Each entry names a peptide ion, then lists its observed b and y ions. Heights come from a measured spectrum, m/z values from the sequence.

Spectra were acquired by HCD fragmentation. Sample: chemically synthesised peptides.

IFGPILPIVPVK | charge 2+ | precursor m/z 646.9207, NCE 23
147.113 6 y1+
261.160 47 b2+
318.181 15 b3+
343.234 37 y3+
383.265 1 y7++
415.234 5 b4+
442.302 4 y4+
488.334 50 y9++
516.844 61 y10++
528.318 17 b5+
590.379 21 y11++
641.402 24 b6+
652.439 88 y6+
765.523 25 y7+
851.539 2 b8+
878.607 6 y8+
950.607 17 b9+
975.660 18 y9+
1032.682 100 y10+
1179.750 8 y11+

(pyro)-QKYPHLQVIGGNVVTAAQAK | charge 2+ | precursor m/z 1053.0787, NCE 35
147.113 29 y1+
218.150 74 y2+
240.134 15 b2+
346.208 57 y3+
403.198 25 b3+
417.246 100 y4+
488.283 68 y5+
500.250 12 b4+
589.330 96 y6+
637.309 60 b5+
659.849 90 b12++
688.399 62 y7+
709.383 62 b13++
750.393 83 b6+
787.467 8 y8+
803.457 14 y16++
809.441 9 b15++
851.984 31 y17++
878.452 73 b7+
880.478 9 b17++
901.510 7 y9+
933.515 12 y18++
958.532 18 y10+
977.520 86 b8+
1015.553 87 y11+
1090.604 76 b9+
1128.637 55 y12+
1147.626 18 b10+
1204.647 15 b11+
1227.706 35 y13+
1318.690 52 b12+
1355.764 32 y14+
1417.759 37 b13+
1468.848 25 y15+
1516.827 31 b14+
1605.907 8 y16+
1617.875 9 b15+
1688.912 15 b16+
1759.949 10 b17+

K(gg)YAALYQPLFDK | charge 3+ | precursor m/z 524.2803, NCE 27
136.074 50 immonium Y
147.113 4 y1+
262.140 5 y2+
310.176 16 y5++
406.208 3 b2+
409.208 13 y3+
412.719 4 b6++
477.246 4 b3+
522.292 6 y4+
548.283 16 b4+
619.345 100 y5+
661.367 73 b5+
747.404 6 y6+
824.430 26 b6+
910.467 5 y7+
952.489 5 b7+

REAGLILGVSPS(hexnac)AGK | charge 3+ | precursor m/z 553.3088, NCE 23
147.113 1 y1+
204.134 4 y2+
275.171 3 y3+
320.692 9 b6++
331.671 5 y5++
375.187 5 y6++
377.235 16 b7++
405.745 26 b8++
424.722 1 y7++
453.232 1 y8++
455.279 13 b9++
498.795 19 b10++
509.774 4 y9++
527.294 33 b5+
640.378 100 b6+
662.336 46 y5+
749.368 48 y6+
753.462 30 b7+
810.483 52 b8+
848.436 12 y7+
905.457 44 y8+
909.552 17 b9+
996.584 8 b10+
1018.542 7 y9+

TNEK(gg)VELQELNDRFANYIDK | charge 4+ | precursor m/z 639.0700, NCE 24
147.113 13 y1+
216.098 19 b2+
262.140 12 y2+
345.140 7 b3+
464.740 7 b7++
528.770 3 b8++
538.287 3 y4+
542.602 5 y13+++
571.285 7 y9++
580.297 7 y14+++
587.278 7 b4+
628.307 31 y10++
652.330 4 y5+
684.849 47 y11++
686.347 16 b5+
737.046 15 y17+++
749.370 100 y12++
780.061 10 y18+++
813.400 89 y13++
815.389 24 b6+
818.075 8 y19+++
869.942 40 y14++
870.436 96 y7+
928.473 9 b7+
934.463 29 y15++
983.997 14 y16++

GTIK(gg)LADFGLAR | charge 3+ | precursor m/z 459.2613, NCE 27
159.076 12 b2+
175.119 7 y1+
180.124 2 y3++
208.634 1 y4++
246.156 18 y2+
257.653 3 b4++
272.160 1 b3+
282.169 14 y5++
314.195 1 b5++
339.682 2 y6++
349.713 1 b6++
359.240 18 y3+
407.227 3 b7++
416.262 100 y4+
514.298 11 b4+
552.812 25 y9++
563.330 42 y5+
609.354 25 y10++
627.382 11 b5+
678.357 46 y6+
698.420 6 b6+
749.394 25 y7+
813.446 17 b7+
862.478 16 y8+
1017.536 2 b9+

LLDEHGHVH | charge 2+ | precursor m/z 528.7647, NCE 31
156.077 100 y1+
227.175 18 b2+
255.145 12 y2+
293.646 12 y5++
342.202 14 b3+
358.167 12 y6++
392.204 5 y3+
401.696 4 b7++
415.681 36 y7++
449.226 30 y4+
472.223 43 y8++
586.284 28 y5+
608.304 10 b5+
665.325 8 b6+
715.327 14 y6+
802.384 29 b7+
830.354 74 y7+
901.453 22 b8+
943.438 10 y8+

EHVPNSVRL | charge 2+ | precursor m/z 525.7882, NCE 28
267.109 51 b2+
343.203 2 y6++
366.177 50 b3+
392.737 2 y7++
460.241 2 b8++
461.267 5 y8++
474.303 1 y4+
588.346 2 y5+
685.399 100 y6+
784.468 20 y7+

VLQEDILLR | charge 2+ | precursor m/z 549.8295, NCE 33
175.119 14 y1+
213.160 27 b2+
288.203 15 y2+
341.218 6 b3+
401.287 27 y3+
443.753 7 y7++
500.295 5 y8++
514.371 21 y4+
585.288 1 b5+
629.398 29 y5+
758.441 64 y6+
886.499 100 y7+
999.583 11 y8+